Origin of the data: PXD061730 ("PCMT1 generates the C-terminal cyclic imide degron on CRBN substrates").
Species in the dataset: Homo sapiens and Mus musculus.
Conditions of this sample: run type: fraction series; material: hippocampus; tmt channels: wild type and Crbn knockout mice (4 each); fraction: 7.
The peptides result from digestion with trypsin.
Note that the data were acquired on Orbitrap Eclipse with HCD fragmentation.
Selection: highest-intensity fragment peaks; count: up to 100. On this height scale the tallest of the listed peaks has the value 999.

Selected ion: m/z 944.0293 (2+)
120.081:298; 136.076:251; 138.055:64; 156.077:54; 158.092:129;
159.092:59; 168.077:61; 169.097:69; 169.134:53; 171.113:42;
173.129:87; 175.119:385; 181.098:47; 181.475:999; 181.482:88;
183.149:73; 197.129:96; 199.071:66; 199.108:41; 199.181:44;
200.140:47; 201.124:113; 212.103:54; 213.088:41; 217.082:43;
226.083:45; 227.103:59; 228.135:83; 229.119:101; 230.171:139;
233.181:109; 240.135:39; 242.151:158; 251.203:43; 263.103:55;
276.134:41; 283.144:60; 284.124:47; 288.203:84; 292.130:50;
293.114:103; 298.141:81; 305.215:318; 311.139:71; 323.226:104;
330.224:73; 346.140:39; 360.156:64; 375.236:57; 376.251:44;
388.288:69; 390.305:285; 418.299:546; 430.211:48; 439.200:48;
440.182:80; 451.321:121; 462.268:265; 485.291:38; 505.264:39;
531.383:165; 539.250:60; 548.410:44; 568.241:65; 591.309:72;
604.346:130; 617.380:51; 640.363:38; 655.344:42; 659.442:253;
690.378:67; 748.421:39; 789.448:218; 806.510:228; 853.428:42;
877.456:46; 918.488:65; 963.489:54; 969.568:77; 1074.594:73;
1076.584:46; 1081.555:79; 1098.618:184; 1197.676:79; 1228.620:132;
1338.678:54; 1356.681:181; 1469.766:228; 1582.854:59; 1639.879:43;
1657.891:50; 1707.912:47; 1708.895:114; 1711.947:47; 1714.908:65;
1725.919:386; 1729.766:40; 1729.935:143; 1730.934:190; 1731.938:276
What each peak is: y1 (175.119), y2 (288.203), y3 (375.236), y4 (462.268), y5 (591.309), y6 (690.378), y7 (789.448), y8 (918.488), y9 (1081.555), y10 (1228.620), y11 (1356.681), y12 (1469.766), b1 (418.299), b2 (531.383), b3 (659.442), b4 (806.510), b5 (969.568), b6 (1098.618), b7 (1197.676), y1-NH3 (158.092), y11-H2O (1338.678), a1 (390.305), internal-QFY (439.200), internal-FYE (440.182), internal-FYEV (539.250), internal-QFYE (568.241), F immonium (120.081), Y immonium (136.076), whole tag (305.215)
Peptide: (+304.21)-LIQFYEVVESSLR (confidence 0.99)
PTMs: a TMTpro tag on the N-terminus
Molecular formula: C81[13C]7H140N18[15N]2O25
Calculated mass: 1886.0474 Da
Precursor error: -1.8 ppm
Matched intensity: 44%
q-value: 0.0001
Observed mass: 1886.044 Da